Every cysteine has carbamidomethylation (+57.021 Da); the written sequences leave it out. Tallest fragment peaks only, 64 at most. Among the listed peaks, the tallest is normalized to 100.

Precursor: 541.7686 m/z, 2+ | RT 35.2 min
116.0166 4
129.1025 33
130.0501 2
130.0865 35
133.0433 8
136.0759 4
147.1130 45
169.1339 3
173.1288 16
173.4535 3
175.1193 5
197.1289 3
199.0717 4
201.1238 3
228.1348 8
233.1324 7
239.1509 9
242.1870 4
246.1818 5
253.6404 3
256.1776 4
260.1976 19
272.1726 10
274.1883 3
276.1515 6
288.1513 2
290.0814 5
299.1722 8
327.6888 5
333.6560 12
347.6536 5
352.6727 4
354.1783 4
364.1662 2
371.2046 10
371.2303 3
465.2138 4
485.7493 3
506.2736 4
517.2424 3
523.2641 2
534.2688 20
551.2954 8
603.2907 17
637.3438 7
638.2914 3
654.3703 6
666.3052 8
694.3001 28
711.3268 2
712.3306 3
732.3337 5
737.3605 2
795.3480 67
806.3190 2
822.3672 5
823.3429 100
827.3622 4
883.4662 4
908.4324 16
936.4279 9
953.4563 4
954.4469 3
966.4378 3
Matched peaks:
147.1130 y1
260.1976 y2
712.3306 y5
827.3622 y6
256.1776 b2
371.2046 b3
534.2688 b4
694.3001 b5
347.6536 b5²⁺
823.3429 b6
936.4279 b7
129.1025 y1-H2O
130.0865 y1-NH3
242.1870 y2-H2O
371.2303 y3-H2O
966.4378 y7-NH3
239.1509 b2-NH3
354.1783 b3-NH3
517.2424 b4-NH3
806.3190 b6-NH3
506.2736 a4
666.3052 a5
795.3480 a6
908.4324 a7
290.0814 int(CE)
133.0433 Imm-C(cam)
136.0759 Imm-Y
Interpretation: VRDYCEIK
Match confidence: 99%
Close rivals: none
Mods: only the fixed ones; Chemical formula: C46H75N13O15S; Monoisotopic mass: 1081.5226 Da; Precursor mass error: +0.0 ppm; Share of listed intensity explained: 70%; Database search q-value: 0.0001; Protein: Holliday junction branch migration complex subunit RuvB (ruvB, Q8RE97); Protein positions: 227-234; Taxon: Fusobacterium nucleatum; Measured neutral mass: 1081.523 Da; Order not shown by the fragments: V1-R2

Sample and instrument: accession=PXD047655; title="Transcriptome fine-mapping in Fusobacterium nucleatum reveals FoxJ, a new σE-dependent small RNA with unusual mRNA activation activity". Source organism: Fusobacterium nucleatum subsp. nucleatum ATCC 23726. Sample conditions: strain: ATCC 23726; material: cells; genome: NZ_CP028109.1. The digesting enzyme was trypsin. The peptide ions were fragmented by HCD; the mass spectrometer was Orbitrap Fusion.